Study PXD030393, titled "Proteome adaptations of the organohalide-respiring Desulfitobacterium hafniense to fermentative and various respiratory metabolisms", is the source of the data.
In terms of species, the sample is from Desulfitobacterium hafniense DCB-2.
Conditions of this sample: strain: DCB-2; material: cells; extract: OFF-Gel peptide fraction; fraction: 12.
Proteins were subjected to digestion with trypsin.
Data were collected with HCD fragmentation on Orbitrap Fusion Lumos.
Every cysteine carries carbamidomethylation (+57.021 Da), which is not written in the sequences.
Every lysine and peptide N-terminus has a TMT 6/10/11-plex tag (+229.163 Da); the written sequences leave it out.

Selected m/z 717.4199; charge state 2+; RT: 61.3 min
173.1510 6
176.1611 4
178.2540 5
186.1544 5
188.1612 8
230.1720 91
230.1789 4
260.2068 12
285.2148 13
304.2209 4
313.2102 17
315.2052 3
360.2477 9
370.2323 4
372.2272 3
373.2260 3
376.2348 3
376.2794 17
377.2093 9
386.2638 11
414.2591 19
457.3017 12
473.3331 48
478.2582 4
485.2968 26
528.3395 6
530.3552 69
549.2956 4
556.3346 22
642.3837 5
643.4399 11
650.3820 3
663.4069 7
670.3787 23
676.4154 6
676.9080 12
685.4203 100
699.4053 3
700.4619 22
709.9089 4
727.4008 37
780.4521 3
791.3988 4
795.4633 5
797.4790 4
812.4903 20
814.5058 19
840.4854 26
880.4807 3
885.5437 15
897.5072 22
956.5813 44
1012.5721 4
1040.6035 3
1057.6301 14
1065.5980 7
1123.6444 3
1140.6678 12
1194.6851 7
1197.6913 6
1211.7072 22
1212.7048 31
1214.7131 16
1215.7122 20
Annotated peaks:
mz,ion
376.2794,y1
473.3331,y2
530.3552,y3
643.4399,y4
700.4619,y5
814.5058,y6
885.5437,y7
956.5813,y8
1057.6301,y9
377.2093,b1
478.2582,b2
549.2956,b3
791.3988,b6
797.4790,y6-NH3
1040.6035,y9-NH3
414.2591,b2-CH4SO
485.2968,b3-CH4SO
556.3346,b4-CH4SO
670.3787,b5-CH4SO
727.4008,b6-CH4SO
840.4854,b7-CH4SO
897.5072,b8-CH4SO
685.4203,p-CH4SO(2+)
230.1720,intact tag
Top hit: M[Oxidation]TAANGLGPK (prob. 99%)
Modified residues: oxidation on M1 | Precursor error: +9.7 ppm | Intensity explained: 66% | Bonds covered: 9 of 9 | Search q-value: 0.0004 | Taxon: Desulfitobacterium hafniense | Neutral mass: 1432.825 Da